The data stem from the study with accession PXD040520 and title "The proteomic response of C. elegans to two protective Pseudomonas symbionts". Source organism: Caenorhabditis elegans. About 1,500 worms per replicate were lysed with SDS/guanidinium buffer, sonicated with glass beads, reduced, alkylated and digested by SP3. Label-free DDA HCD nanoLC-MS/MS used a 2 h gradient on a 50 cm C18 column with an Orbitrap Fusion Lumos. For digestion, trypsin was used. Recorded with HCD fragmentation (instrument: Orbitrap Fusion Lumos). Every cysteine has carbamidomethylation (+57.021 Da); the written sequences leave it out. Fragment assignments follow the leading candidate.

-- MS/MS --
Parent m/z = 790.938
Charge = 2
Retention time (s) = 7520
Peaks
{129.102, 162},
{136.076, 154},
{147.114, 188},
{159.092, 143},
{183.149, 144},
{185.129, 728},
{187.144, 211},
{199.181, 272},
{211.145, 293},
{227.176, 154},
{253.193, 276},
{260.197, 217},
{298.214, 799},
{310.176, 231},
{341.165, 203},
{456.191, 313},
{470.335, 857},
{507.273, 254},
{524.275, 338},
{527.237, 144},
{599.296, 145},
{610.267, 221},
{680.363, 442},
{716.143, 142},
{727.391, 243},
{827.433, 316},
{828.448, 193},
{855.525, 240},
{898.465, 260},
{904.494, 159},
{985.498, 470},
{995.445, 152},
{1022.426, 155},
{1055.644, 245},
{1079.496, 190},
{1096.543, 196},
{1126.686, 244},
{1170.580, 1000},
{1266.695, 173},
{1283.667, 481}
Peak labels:
mz,ion
1170.580,y11
298.214,b3
185.129,b2
1283.667,y12
985.498,y9
680.363,y6
524.275,y4
827.433,y7
199.181,II-CO internal
898.465,y8
310.176,y2
1096.543,y10-NH3
147.114,y1
129.102,y1-H2O
227.176,II internal
136.076,imm. Y
Suggested sequence: IAIIGQSAFGVDVYK
Estimated confidence: 0.99
Other contenders: n/a
Mods: none
Molecular formula: C74H117N17O21
Intensity explained: 53%
Backbone bonds with an ion: 10 of 14
Source protein: 10-formyltetrahydrofolate dehydrogenase (alh-3, G5ECV9)
Residues: 3-17
Organism: Caenorhabditis elegans
Precursor neutral mass: 1579.861 Da